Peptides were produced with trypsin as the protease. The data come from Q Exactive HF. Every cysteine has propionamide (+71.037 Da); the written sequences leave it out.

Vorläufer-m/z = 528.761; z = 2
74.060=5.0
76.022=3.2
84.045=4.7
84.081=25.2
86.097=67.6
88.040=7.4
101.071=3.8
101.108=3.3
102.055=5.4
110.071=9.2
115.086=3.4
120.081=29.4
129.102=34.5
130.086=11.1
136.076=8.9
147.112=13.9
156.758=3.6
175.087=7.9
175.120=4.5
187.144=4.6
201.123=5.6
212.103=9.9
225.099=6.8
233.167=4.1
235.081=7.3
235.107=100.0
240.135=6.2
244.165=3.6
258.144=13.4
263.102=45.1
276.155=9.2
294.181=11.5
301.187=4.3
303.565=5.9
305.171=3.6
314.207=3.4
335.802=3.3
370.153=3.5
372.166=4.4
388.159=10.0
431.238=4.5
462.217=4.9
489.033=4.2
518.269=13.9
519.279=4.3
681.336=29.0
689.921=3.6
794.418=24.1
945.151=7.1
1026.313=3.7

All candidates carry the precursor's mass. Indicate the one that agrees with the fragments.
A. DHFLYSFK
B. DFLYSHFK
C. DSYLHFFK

DFLYSHFK, listed as B. The number of matched b and y ions is 2 for A, 7 for B and 2 for C.

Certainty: 99%
Assigned peaks: 84.081 is immonium K-NH3 | 86.097 is immonium L/I | 88.040 is a1 | 101.108 is immonium K | 110.071 is immonium H | 120.081 is immonium F | 129.102 is y1-H2O | 130.086 is y1-NH3 | 136.076 is immonium Y | 147.112 is y1 | 225.099 is int(SH) | 235.107 is a2 | 263.102 is b2 | 294.181 is y2 | 370.153 is int(YSH-H2O) | 372.166 is int(SHF) | 388.159 is int(YSH) | 431.238 is y3 | 518.269 is y4 | 681.336 is y5 | 794.418 is y6